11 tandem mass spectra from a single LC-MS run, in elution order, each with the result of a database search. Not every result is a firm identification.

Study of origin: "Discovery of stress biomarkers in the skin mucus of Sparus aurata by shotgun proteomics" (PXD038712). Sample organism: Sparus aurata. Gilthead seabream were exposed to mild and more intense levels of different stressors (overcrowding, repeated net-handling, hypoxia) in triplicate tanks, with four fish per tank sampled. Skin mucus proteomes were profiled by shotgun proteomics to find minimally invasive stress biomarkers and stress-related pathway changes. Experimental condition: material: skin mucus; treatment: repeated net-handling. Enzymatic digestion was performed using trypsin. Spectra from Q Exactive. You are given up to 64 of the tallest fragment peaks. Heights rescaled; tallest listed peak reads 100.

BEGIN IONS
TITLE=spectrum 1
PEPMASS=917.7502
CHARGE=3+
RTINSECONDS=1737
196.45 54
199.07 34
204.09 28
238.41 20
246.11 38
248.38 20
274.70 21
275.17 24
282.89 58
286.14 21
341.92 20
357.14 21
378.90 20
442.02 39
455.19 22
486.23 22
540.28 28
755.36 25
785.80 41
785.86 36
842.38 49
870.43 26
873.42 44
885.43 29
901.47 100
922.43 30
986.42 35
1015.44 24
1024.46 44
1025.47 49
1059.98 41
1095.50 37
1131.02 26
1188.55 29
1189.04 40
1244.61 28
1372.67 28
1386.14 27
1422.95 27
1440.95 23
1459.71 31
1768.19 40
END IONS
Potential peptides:
#1 SASEGGAAAGMDGEVSQSQQPAGQEGSKK selected as M+2 90%
Marked peaks:
mz,ion
901.47,y9
1024.46,y20++
1059.98,y21++
246.11,b3
1095.50,y22++
1459.71,y14
1244.61,y12
1372.67,y13
1131.02,y23++
357.14,b4-H2O
286.14,int GEV

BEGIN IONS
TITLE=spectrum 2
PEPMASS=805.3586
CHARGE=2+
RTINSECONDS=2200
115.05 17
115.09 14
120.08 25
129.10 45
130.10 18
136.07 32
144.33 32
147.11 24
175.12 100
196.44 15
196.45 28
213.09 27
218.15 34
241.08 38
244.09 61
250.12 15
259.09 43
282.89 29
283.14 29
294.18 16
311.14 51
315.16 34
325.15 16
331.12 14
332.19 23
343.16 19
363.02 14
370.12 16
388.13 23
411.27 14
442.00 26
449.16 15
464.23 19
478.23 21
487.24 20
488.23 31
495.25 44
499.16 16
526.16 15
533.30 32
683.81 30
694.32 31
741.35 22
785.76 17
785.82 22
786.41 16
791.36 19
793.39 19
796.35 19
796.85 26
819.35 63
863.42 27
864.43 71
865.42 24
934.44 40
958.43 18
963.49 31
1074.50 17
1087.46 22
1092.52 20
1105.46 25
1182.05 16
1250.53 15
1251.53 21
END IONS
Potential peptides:
#1 EEEEEVAVTESTEK selected as M+1 99%
Marked peaks:
mz,ion
864.43,y8
129.10,y1-H2O
259.09,b2
241.08,b2-H2O
694.32,y6
963.49,y9
796.85,precursor-NH3++ iso1
147.11,y1
388.13,b3
1092.52,y10
464.23,y4
793.39,y7
796.35,precursor-NH3++
499.16,b4-H2O
370.12,b3-H2O

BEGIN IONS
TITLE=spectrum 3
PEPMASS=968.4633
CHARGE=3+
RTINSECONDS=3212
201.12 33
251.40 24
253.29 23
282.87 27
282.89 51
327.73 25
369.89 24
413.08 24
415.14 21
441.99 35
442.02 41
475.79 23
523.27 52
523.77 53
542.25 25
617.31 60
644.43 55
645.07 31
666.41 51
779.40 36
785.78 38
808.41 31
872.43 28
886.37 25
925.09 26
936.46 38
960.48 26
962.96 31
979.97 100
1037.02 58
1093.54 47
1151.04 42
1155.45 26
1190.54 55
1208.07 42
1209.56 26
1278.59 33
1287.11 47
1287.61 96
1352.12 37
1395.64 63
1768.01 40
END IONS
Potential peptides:
#1 ISEGTNDNLSQEGPQVSTPSDSQSIRR selected as M+1 85%
#2 ISEGTN[Deamidated]DNLSQEGPQVSTPSDSQSIRR 5%
A deamidated peptide is hard to tell from a heavier isotope of the unmodified one.
Marked peaks for the leading candidate:
mz,ion
979.97,y18++
1287.61,y24++ iso1
617.31,y11++
523.77,y9++ iso1
523.27,y9++
1093.54,y20++
1287.11,y24++
1151.04,y21++
1208.07,y22++
936.46,y17++
779.40,y14++
201.12,b2
1278.59,y24-NH3++
872.43,y16++

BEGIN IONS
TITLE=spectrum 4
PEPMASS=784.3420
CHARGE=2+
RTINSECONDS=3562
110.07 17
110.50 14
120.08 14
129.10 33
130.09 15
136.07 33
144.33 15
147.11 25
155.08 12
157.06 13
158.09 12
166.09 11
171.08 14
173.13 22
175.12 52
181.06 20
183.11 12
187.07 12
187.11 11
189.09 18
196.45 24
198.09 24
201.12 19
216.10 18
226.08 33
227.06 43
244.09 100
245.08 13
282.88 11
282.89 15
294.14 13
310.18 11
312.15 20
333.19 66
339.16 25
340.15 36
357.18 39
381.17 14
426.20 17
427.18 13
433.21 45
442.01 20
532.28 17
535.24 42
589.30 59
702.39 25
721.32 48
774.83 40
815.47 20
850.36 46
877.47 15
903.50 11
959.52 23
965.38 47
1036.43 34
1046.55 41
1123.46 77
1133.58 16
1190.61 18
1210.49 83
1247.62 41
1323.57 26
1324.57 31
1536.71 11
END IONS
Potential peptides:
#1 QDLSSADEWSDGTR selected as M+1 99%
Marked peaks:
mz,ion
244.09,b2
1210.49,y11
1123.46,y10
333.19,y3
175.12,y1
721.32,y6
965.38,y8
850.36,y7
227.06,b2-NH3
535.24,y5
774.83,precursor-H2O++
357.18,b3
340.15,b3-NH3
1036.43,y9
226.08,b2-H2O
1324.57,y12 iso1
1323.57,y12
339.16,b3-H2O
173.13,int LS-CO
201.12,int LS
216.10,a2
426.20,b4-H2O
245.08,int DE
427.18,b4-NH3
158.09,y1-NH3
183.11,int LS-H2O
187.07,int AD

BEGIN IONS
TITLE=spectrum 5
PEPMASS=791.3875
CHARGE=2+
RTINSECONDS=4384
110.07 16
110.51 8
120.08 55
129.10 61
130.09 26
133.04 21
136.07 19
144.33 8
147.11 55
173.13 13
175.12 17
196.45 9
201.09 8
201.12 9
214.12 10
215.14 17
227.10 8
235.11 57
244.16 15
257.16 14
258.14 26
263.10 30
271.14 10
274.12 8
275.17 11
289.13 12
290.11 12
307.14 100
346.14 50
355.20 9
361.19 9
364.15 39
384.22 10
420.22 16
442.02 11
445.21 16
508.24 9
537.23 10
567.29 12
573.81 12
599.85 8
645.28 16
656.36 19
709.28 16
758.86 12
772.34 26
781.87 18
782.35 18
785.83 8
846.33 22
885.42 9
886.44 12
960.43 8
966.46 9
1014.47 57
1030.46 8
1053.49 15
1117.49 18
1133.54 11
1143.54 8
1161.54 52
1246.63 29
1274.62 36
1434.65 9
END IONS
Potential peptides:
#1 EIEREDIEFIC[Carbamidomethyl]K selected as M+1 99%
Marked peaks:
mz,ion
307.14,y2
129.10,y1-H2O
1014.47,b8
120.08,F immonium
147.11,y1
1161.54,b9
1274.62,b10
1246.63,a10
772.34,b6
130.09,y1-NH3
133.04,C(cam) immonium
781.87,precursor-H2O++
215.14,a2
420.22,y3
1053.49,y8
290.11,y2-NH3
289.13,y2-H2O
567.29,y4
1133.54,a9
885.42,b7
1434.65,b11
1143.54,b9-H2O
274.12,int IC[Carbamidomethyl]

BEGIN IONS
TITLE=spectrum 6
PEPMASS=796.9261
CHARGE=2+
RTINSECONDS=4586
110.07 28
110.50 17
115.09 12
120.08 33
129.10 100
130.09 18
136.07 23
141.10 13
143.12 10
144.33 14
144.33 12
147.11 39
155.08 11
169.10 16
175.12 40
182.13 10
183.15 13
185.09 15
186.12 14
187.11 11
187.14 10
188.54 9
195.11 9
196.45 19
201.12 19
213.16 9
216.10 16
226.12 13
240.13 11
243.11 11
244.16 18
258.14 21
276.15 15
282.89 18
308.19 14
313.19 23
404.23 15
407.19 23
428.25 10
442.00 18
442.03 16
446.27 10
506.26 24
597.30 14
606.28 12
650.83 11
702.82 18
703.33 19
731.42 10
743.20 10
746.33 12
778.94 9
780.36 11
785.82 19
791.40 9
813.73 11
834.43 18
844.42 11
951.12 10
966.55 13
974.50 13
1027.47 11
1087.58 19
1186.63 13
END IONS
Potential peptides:
#1 KFQNQLSGAIVMEK 99%
Marked peaks:
mz,ion
129.10,y1-H2O
147.11,y1
120.08,F immonium
506.26,y4
407.19,y3
258.14,y2-H2O
1087.58,b10
130.09,y1-NH3
834.43,y8
216.10,int SGA
276.15,y2
404.23,b3
974.50,b9
650.83,b12-NH3++

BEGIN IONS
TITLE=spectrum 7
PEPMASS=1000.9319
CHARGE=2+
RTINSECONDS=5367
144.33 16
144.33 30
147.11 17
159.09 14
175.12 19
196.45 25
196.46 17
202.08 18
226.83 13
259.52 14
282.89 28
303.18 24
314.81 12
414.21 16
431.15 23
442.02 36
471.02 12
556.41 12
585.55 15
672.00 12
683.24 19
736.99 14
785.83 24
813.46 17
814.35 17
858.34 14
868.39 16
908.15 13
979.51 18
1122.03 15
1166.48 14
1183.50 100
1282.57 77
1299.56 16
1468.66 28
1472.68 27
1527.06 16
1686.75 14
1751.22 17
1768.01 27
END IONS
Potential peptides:
#1 SNNDTWVSNNSYWEQR selected as M+1 99%
Marked peaks:
mz,ion
1183.50,y9
1282.57,y10
1468.66,y11
303.18,y2
431.15,b4
175.12,y1
202.08,b2
868.39,y6
414.21,y3-H2O
159.09,W immonium
1166.48,y9-NH3

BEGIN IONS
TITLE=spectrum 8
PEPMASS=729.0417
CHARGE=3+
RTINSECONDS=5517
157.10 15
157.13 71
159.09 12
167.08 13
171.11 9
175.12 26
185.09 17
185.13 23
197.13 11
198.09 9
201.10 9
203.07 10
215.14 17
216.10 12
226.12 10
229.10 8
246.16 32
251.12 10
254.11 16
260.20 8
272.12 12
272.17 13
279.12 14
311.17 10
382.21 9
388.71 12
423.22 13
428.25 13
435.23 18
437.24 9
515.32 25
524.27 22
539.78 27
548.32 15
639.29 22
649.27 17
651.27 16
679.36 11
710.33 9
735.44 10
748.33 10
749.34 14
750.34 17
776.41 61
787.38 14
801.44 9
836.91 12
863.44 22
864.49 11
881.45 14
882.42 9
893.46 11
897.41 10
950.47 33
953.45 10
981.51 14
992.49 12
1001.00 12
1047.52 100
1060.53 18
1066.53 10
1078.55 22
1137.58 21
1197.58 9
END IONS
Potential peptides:
#1 ALKDPPLESDAPSSPMIYPR selected as M+1 99%
Marked peaks:
mz,ion
1047.52,y9
157.13,a2
776.41,y6
950.47,y8
175.12,y1
185.13,b2
863.44,y7
524.27,y9++
639.29,int PPLESD
1137.58,b11
435.23,y3
185.09,int PS
254.11,int PSS-H2O
157.10,int PS-CO
548.32,y4
272.17,y2
428.25,b4
423.22,y7-H2O++
167.08,int PS-H2O
388.71,y6++
272.12,int PSS
679.36,y5
735.44,b7
1066.53,b10
203.07,int SD
437.24,int PPLE
201.10,int PM-CO
229.10,int PM

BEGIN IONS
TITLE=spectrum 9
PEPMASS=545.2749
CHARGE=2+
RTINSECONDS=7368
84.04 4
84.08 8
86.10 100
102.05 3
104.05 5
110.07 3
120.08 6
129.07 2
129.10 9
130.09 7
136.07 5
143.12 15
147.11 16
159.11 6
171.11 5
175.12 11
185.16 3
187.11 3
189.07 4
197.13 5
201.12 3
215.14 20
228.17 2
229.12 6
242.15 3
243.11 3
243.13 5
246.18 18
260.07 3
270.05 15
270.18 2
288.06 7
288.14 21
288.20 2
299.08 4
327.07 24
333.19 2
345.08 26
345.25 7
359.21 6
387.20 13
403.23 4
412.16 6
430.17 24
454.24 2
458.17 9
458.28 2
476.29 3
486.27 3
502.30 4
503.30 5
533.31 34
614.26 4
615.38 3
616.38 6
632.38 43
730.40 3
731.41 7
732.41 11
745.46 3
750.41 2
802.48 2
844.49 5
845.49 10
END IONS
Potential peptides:
#1 C[Pyro-carbamidomethyl]GSGIVGMVVK 70%
#2 something unlisted 30%
Marked peaks:
mz,ion
86.10,L/I immonium
632.38,y6
533.31,y5
345.08,b4
327.07,b4-H2O
430.17,a5
288.14,int VGM
246.18,y2
147.11,y1
270.05,b3-H2O
143.12,int GI-CO
387.20,int VGMV
458.17,b5
129.10,y1-H2O
84.08,K-NH3 immonium
130.09,y1-NH3
288.06,b3
345.25,y3
171.11,int GI
104.05,M immonium
189.07,int GM
614.26,b7
476.29,y4
260.07,a3
745.46,y7
802.48,y8
458.28,y4-H2O
270.18,int GIV
228.17,y2-H2O

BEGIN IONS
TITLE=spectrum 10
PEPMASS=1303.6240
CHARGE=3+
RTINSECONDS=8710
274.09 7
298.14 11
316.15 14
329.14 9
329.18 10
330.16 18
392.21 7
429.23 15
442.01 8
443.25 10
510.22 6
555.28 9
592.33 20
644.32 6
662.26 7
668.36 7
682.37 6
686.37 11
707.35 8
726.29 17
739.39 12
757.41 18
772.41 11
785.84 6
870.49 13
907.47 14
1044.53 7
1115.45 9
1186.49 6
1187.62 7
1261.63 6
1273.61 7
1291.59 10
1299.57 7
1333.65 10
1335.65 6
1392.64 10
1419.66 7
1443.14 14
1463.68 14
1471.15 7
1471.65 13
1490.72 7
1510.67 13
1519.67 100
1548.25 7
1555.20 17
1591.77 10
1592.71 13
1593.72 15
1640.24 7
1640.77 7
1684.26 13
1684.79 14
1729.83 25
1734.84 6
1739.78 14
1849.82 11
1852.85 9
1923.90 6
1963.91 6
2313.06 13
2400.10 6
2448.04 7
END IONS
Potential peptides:
#1 VSELISGLAPGPEEESPYEALFEATSC[Carbamidomethyl]HSLDSLTSGK selected as M+1 99%
Marked peaks:
mz,ion
1519.67,y28++
592.33,y6
330.16,int SEL
1555.20,y29++
429.23,b4
1593.72,y15 iso1
1463.68,y14
316.15,b3
907.47,y9
1739.78,y16
1471.65,y27++ iso1
1510.67,y28-H2O++
1592.71,y15
2313.06,y21
870.49,b9
298.14,b3-H2O
686.37,b7
1291.59,y12
329.18,int SGLA
1392.64,y13
443.25,int SELI
1852.85,y17
707.35,y7
392.21,y4
1044.53,y10
668.36,b7-H2O
1640.24,y31++
1490.72,b15-H2O
1471.15,y27++
510.22,int PGPEE
2400.10,y22
1923.90,y18

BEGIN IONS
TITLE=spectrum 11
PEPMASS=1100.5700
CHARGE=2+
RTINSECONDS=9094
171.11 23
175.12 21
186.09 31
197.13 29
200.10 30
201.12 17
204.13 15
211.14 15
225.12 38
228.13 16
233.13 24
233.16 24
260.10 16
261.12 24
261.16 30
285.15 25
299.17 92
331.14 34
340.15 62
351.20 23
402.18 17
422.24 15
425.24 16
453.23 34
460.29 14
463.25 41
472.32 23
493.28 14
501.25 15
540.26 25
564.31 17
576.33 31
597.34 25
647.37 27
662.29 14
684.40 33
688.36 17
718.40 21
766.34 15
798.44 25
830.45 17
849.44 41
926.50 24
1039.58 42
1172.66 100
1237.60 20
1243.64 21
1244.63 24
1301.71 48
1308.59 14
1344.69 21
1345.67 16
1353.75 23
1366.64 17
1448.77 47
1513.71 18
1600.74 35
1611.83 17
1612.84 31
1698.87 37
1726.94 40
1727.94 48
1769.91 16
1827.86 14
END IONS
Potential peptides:
#1 VAQMASYFEPLIMAAIGTASK selected as M+1 99%
Marked peaks:
mz,ion
1172.66,y12
299.17,b3
1301.71,y13
1448.77,y14
463.25,y5
849.44,y9
1698.87,y16
331.14,int AQM
1612.84,y15 iso1
576.33,y6
647.37,y7
597.34,int PLIMAA
171.11,b2
718.40,y8
402.18,int AQMA
1611.83,y15
1769.91,y17
501.25,b5